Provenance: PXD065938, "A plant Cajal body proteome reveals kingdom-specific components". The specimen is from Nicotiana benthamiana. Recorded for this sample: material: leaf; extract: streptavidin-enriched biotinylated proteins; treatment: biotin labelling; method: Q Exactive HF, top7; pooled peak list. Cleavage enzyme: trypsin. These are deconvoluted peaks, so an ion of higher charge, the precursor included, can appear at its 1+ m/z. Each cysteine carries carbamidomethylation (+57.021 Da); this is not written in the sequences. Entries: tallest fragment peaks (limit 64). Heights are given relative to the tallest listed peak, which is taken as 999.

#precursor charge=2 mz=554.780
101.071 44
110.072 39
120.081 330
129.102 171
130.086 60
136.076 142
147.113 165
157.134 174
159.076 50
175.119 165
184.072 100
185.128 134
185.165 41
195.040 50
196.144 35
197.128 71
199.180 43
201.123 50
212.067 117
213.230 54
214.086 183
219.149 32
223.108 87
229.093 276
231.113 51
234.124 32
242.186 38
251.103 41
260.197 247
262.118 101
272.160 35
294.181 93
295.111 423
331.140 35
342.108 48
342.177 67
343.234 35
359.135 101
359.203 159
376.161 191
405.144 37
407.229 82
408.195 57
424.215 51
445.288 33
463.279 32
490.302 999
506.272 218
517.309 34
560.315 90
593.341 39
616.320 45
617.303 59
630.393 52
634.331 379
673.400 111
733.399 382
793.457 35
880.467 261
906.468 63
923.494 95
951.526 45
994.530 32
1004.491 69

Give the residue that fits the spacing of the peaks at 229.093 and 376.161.
The gap is 147.068, which matches phenylalanine (F), residue mass 147.068.

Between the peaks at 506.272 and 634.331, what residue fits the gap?
gap=128.059; residue=glutamine (Q); residue mass=128.059

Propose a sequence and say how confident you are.
NNFVQFPSR
ID confidence: 0.99

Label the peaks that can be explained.
733.40,y6
634.33,y5
120.08,F immonium
229.09,b2
880.47,y7
506.27,y4
376.16,b3
175.12,y1
359.20,y3
212.07,b2-NH3
359.14,b3-NH3
342.18,y3-NH3
617.30,y5-NH3
616.32,y5-H2O
101.07,Q immonium

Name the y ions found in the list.
y1, y3, y4, y5, y6 and y7.